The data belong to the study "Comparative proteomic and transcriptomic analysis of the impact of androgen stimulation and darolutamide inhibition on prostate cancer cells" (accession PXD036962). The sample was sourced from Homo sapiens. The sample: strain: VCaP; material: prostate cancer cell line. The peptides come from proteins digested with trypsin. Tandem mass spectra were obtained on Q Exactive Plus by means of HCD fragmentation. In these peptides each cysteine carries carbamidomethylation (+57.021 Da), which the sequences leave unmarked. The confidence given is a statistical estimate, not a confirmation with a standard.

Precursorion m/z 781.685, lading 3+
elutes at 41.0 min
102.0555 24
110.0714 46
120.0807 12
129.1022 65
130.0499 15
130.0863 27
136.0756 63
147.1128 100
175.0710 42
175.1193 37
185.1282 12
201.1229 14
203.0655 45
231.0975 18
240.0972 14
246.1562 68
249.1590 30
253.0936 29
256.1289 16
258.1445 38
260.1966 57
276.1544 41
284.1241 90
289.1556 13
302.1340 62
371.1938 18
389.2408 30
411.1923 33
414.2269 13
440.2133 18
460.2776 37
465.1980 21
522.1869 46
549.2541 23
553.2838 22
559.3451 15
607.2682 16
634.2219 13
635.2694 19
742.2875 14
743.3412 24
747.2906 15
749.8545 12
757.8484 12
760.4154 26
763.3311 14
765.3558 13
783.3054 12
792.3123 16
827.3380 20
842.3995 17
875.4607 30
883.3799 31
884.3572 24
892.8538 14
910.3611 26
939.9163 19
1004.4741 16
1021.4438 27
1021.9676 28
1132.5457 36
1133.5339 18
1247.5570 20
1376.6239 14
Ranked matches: {"DSVYIHDHEN[Deamidated]GAEDSNVALEK": "good"}
Modified residues: deamidation on N10; Protein: MAP kinase-activated protein kinase 5 (MAPKAPK5, Q8IW41); Location: 372-392
Peak labels:
147.1128 y(1)
276.1544 y(2)
389.2408 y(3)
460.2776 y(4)
559.3451 y(5)
760.4154 y(7)
875.4607 y(8)
1004.4741 y(9)
1132.5457 y(11)
1247.5570 y(12)
1376.6239 y(13)
883.3799 y(16)^2
939.9163 y(17)^2
1021.4438 y(18)^2
743.3412 y(20)^3
203.0655 b(2)
302.1340 b(3)
465.1980 b(4)
792.3123 b(14)^2
892.8538 b(16)^2
129.1022 y(1)-H2O
130.0863 y(1)-NH3
258.1445 y(2)-H2O
284.1241 b(3)-H2O
783.3054 b(14)-H2O^2
884.3572 b(16)-NH3^2
175.0710 a(2)
185.1282 int AL
253.0936 int HD
102.0555 immonium E
110.0714 immonium H
136.0756 immonium Y